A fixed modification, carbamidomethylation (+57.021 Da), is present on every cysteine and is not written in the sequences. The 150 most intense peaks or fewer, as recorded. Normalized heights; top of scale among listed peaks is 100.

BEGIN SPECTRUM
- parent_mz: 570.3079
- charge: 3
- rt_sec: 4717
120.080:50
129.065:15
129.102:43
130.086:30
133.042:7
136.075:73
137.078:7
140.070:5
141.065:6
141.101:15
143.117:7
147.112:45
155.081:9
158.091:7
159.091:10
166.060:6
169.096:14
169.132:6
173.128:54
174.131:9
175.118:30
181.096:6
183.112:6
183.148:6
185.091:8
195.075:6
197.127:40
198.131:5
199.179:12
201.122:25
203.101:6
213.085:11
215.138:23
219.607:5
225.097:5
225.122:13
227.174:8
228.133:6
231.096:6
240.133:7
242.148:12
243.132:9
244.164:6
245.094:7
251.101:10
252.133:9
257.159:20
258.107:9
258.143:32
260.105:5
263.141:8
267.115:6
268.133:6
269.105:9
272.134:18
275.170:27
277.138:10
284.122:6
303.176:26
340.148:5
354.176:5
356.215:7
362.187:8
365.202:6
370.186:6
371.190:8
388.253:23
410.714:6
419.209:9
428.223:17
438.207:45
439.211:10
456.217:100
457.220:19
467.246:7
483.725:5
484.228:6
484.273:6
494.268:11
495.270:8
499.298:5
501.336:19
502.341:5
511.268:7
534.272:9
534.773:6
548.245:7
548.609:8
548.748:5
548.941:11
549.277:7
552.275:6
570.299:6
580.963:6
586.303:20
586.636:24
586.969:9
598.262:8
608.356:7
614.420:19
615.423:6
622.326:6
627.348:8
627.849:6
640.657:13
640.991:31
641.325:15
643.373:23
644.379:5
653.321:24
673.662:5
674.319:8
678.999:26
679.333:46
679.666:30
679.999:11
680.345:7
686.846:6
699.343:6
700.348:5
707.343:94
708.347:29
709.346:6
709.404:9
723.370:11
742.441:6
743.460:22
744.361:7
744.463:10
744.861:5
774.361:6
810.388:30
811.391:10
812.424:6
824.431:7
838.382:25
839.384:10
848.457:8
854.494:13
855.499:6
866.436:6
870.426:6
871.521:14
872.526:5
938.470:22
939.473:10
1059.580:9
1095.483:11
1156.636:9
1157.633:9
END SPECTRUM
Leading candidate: RDPSPPGMQEILIQK [0.99]
Modifications: none | Calculated mass: 1707.8978 Da | Error: +2.4 ppm | Matched intensity: 42% | Source protein: Protein scribble homolog (SCRIB, A0A671XTK5) | Position in protein: 1082-1096 | Species: Sparus aurata | Neutral mass: 1707.902 Da | Order taken from the database: R1-D2, P3-S4
Peak identities:
456.217 → b4+
707.343 → b7+
438.207 → b4-H2O+
147.112 → y1+
129.102 → y1-H2O+
258.143 → y2-NH3+
130.086 → y1-NH3+
810.388 → a8+
708.347 → b7+ iso1
275.170 → y2+
838.382 → b8+
388.253 → y3+
743.460 → y6+
257.159 → y2-H2O+
457.220 → b4+ iso1
501.336 → y4+
614.420 → y5+
272.134 → b2+
428.223 → a4+
871.521 → y7+
854.494 → y7-NH3+
1095.483 → b10+
811.391 → a8+ iso1
744.463 → y6+ iso1
839.384 → b8+ iso1
439.211 → b4-H2O+ iso1
277.138 → b5++
1157.633 → y10+ iso1
1059.580 → y9+
252.133 → int PPG
1156.636 → y10+
627.348 → y11++
371.190 → int QEI
548.245 → b10++
356.215 → int EIL
627.849 → y11++ iso1
268.133 → b5-H2O++
484.273 → int QEIL
484.228 → b9++ iso1
709.346 → b7+ iso2
615.423 → y5+ iso1
855.499 → y7-NH3+ iso1
483.725 → b9++
872.526 → y7+ iso1
502.341 → y4+ iso1
219.607 → b4-H2O++
354.176 → b7++
548.748 → b10++ iso1

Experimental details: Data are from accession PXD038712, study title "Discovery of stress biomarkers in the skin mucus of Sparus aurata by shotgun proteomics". Sample species: Sparus aurata. The protease here was trypsin. Run on Q Exactive.